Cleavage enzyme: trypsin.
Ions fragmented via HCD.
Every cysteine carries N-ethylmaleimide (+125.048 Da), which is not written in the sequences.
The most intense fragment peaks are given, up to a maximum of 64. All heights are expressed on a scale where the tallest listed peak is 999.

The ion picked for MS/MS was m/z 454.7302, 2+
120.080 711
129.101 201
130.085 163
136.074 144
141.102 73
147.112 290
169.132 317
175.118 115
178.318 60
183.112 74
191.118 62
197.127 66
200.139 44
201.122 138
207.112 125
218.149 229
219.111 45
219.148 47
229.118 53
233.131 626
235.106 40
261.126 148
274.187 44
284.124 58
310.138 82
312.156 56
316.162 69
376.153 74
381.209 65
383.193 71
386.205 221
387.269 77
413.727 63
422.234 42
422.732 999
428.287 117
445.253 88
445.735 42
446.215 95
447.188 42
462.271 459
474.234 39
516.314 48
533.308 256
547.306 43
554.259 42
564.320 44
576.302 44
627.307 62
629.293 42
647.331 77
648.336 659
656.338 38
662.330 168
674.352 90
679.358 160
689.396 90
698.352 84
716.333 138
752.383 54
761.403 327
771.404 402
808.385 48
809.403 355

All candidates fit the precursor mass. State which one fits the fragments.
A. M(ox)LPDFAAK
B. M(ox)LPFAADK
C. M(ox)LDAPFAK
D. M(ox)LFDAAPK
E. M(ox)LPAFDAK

Choose C, M(ox)LDAPFAK.

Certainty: confident, 99%
Identified fragments: 120.080 imm(F), 129.101 y1-H2O, 130.085 y1-NH3, 147.112 y1, 191.118 internal-FA-CO, 197.127 b2-CH4SO, 200.139 y2-H2O, 201.122 y2-NH3, 218.149 y2, 219.111 internal-FA, 229.118 internal-LD, 233.131 a2, 261.126 b2, 284.124 internal-DAP, 312.156 b3-CH4SO, 316.162 y6-NH3^2, 376.153 b3, 381.209 y7^2, 383.193 b4-CH4SO, 422.732 prec-CH4SO^2, 446.215 prec-NH3^2, 447.188 b4, 462.271 y4, 533.308 y5, 627.307 b6-CH4SO, 648.336 y6, 698.352 b7-CH4SO